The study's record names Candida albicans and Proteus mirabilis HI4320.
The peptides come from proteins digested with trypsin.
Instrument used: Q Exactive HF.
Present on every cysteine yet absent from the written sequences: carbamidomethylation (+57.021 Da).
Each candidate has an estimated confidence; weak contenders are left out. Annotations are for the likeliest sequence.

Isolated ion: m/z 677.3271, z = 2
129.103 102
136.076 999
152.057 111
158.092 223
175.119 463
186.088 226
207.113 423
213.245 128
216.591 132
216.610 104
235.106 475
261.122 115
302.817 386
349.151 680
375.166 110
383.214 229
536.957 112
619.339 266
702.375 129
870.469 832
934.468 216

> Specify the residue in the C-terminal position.
It is arginine (R).

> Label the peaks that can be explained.
136.076  imm(Y)
158.092  y1-17
175.119  y1
186.088  AN internal
207.113  a2
235.106  b2
349.151  b3
383.214  y3
619.339  y5
702.375  y6-64
870.469  y8-64
934.468  y8

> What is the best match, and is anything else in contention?
YANAPAM[Oxidation]HVAHR
Estimated confidence: confident

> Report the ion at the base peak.
m/z 136.076 = imm(Y); the immonium ion of tyrosine.

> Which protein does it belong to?
Formate-dependent phosphoribosylglycinamide formyltransferase (purT, B4F1Q4, Proteus mirabilis), residues 44 to 55.